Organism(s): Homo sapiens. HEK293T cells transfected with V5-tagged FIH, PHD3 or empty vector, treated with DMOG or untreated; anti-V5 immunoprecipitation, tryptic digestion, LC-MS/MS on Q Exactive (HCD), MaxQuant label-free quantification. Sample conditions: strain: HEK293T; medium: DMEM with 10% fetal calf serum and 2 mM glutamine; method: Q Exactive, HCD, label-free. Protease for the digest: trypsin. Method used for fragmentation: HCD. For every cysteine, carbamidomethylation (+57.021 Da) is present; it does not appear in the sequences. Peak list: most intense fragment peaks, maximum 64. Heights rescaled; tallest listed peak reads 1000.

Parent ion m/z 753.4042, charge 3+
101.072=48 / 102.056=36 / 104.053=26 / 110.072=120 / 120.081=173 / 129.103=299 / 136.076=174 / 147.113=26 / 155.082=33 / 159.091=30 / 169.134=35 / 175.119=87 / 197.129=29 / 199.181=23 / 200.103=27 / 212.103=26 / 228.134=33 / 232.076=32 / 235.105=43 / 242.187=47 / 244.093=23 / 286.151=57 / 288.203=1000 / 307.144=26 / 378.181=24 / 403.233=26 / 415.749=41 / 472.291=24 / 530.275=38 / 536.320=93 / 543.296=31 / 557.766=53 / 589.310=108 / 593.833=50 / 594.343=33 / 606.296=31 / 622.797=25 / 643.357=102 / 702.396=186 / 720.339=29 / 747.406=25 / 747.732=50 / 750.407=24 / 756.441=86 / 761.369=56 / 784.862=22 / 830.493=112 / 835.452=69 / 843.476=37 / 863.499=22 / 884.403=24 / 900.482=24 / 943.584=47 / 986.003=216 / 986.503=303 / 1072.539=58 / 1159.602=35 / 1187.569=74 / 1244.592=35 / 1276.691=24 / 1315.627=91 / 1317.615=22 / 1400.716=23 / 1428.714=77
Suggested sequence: REPFLLSGGDDGALKIWDLR [99%]
Formula: C102H160N28O30
Calculated monoisotopic mass: 2257.1855 Da
Error: +2.3 ppm
Matched intensity: 70%
Cleavages seen: 15 of 19
Protein: Glutamate-rich WD repeat-containing protein 1 (GRWD1, Q9BQ67)
Species: Homo sapiens
Neutral mass: 2257.191 Da
Order not fixed by the main ion series: R1-E2, P3-F4, G8-D10
Explained peaks:
101.072=48 none / 102.056=36 Imm-E / 104.053=26 none / 110.072=120 none / 120.081=173 Imm-F / 129.103=299 none / 136.076=174 none / 147.113=26 none / 155.082=33 none / 159.091=30 Imm-W / 169.134=35 none / 175.119=87 y1 / 197.129=29 none / 199.181=23 none / 200.103=27 none / 212.103=26 none / 228.134=33 none / 232.076=32 none / 235.105=43 none / 242.187=47 internal-LK / 244.093=23 internal-DGA / 286.151=57 b2 / 288.203=1000 y2 / 307.144=26 none / 378.181=24 none / 403.233=26 y3 / 415.749=41 y6++ / 472.291=24 y7++ / 530.275=38 b4 / 536.320=93 y9++ / 543.296=31 internal-KIWD / 557.766=53 none / 589.310=108 y4 / 593.833=50 y10++ / 594.343=33 none / 606.296=31 none / 622.797=25 b12++ / 643.357=102 b5 / 702.396=186 y5 / 720.339=29 none / 747.406=25 precursor-H2O+++ / 747.732=50 precursor-NH3+++ / 750.407=24 none / 756.441=86 b6 / 761.369=56 none / 784.862=22 none / 830.493=112 y6 / 835.452=69 b16++ / 843.476=37 b7 / 863.499=22 none / 884.403=24 none / 900.482=24 none / 943.584=47 none / 986.003=216 b18++ / 986.503=303 b18++ iso1 / 1072.539=58 b10 / 1159.602=35 none / 1187.569=74 b11 / 1244.592=35 b12 / 1276.691=24 none / 1315.627=91 b13 / 1317.615=22 none / 1400.716=23 a14 / 1428.714=77 b14